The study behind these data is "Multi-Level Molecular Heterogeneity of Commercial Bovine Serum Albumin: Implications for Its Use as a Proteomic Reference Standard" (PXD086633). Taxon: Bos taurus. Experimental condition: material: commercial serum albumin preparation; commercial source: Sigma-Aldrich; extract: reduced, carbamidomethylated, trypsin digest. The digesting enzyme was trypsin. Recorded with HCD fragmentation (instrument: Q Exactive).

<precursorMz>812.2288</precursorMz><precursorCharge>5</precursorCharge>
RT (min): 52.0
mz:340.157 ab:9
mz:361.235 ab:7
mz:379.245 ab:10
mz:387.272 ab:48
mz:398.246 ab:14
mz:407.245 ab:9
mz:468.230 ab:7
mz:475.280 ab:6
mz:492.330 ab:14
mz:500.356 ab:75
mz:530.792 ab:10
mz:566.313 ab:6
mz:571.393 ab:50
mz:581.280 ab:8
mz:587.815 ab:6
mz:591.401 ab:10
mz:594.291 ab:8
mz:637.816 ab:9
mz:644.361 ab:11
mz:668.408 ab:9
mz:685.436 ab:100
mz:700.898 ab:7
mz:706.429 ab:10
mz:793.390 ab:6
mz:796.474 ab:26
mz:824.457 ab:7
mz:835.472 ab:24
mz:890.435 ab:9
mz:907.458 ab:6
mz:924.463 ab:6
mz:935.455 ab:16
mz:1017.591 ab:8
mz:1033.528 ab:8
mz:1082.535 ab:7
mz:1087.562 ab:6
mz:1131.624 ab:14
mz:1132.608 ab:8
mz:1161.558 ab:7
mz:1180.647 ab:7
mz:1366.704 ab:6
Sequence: LKHLVDEPQNLIKQNC(+57.02)DQFEKLGEYGFQNALIVR, probability 0.99
Chemical formula: C181H286N50O54S; Precursor error: +4.6 ppm; Bond coverage: 18 of 33; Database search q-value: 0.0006; Protein: Albumin (ALB, P02769); Protein positions: 400-433; Taxon: Bos taurus; Observed mass: 4056.108 Da; Residues whose order the peaks leave open: L1-H3, P8-Q9, K13-Q18, F19-L22, G23-E24, G26-F27, I32-R34
Identified fragments:
m/z 685.44: y6
m/z 500.36: y4
m/z 571.39: y5
m/z 387.27: y3
m/z 796.47: y7-NH3
m/z 835.47: b7
m/z 492.33: b4
m/z 644.36: b11++
m/z 530.79: b9++
m/z 379.25: b3
m/z 706.43: b6
m/z 591.40: b5
m/z 407.25: y7++
m/z 668.41: y6-NH3
m/z 1017.59: y9
m/z 361.24: b3-H2O
m/z 1180.65: y10
m/z 700.90: b12++
m/z 1366.70: y12
m/z 1087.56: b18++
m/z 587.82: b10++